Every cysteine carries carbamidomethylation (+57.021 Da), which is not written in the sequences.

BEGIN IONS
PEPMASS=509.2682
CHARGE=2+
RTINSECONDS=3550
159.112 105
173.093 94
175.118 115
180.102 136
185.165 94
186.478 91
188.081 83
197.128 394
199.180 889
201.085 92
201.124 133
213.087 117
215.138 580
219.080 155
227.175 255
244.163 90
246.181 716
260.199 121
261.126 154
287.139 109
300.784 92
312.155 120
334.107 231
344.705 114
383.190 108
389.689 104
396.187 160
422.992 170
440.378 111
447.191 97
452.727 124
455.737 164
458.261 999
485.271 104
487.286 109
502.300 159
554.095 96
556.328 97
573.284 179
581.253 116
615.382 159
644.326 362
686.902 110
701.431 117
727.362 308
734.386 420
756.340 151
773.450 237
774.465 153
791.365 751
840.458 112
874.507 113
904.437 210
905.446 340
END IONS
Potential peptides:
* ILM[+15.9949]ADPDVK | near certain
Formula: C44H76N10O15S; Mass error: +0.6 ppm; Matched intensity: 51%; Protein match: Succinate--CoA ligase [ADP-forming] subunit beta (sucC, O67546); Protein positions: 300-308; Order not shown by the fragments: P6-D7, V8-K9
Peaks accounted for: 458.261: y4, 199.180: a2, 791.365: y7, 246.181: y2, 644.326: y6, 727.362: y7-64, 227.175: b2, 334.107: int. M[+15.9949]AD, 904.437: y8, 573.284: y5, 396.187: y7^2+, 219.080: int. M[+15.9949]A, 261.126: int. LM[+15.9949], 452.727: y8^2+, 312.155: int. PDV, 213.087: int. DP, 447.191: int. LM[+15.9949]AD

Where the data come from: Sample species: Aquifex aeolicus. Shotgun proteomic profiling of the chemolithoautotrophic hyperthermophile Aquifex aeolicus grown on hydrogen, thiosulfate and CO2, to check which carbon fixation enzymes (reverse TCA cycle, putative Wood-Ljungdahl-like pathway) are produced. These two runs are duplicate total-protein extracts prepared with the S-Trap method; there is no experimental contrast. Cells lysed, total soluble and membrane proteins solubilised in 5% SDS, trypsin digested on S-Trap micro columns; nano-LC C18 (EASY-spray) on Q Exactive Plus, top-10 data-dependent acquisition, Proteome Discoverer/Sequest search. Recorded for this sample: strain: VF5; material: cells; medium: SME mineral medium with H2/CO2 and thiosulfate; time: late exponential phase; extract: soluble fraction. Protease used: trypsin. Fragmentation was done with HCD.